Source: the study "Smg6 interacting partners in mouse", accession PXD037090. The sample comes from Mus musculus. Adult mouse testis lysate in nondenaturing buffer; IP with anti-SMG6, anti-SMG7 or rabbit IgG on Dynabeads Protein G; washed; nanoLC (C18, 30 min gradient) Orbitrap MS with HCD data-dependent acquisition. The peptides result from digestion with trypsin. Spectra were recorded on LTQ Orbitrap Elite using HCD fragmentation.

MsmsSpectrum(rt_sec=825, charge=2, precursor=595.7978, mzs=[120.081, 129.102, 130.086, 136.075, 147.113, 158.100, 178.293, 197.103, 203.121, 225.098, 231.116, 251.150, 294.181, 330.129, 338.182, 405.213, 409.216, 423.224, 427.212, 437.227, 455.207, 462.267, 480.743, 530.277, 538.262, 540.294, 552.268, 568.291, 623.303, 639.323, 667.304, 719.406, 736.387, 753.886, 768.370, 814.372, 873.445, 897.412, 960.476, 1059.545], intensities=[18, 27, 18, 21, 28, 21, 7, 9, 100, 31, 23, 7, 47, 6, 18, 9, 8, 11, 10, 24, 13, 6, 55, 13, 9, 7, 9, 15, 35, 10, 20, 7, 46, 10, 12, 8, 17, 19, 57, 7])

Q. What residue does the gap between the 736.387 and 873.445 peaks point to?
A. The spacing comes out at 137.058. That corresponds to histidine (H), residue mass 137.059.

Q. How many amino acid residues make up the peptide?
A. Length: 10 residues.

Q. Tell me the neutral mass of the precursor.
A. In daltons, 1189.581, from (m/z − 1.00728) × 2.

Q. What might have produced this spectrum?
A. MVSHLAEEFK [very high]

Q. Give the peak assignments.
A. y1 (147.113), y2 (294.181), y3 (423.224), y4 (552.268), y5 (623.303), y6 (736.387), y7 (873.445), y7^2 (437.227), y8 (960.476), y8^2 (480.743), y9 (1059.545), y9^2 (530.277), b2 (231.116), b4 (455.207), b5 (568.291), b6 (639.323), b7 (768.370), b8 (897.412), y1-18 (129.102), y1-17 (130.086), y3-18 (405.213), a2 (203.121), a4 (427.212), a5 (540.294), int SH-28 (197.103), int SH (225.098), int HL (251.150), int AEE (330.129), int SHL (338.182), int SHLA (409.216), imm. F (120.081)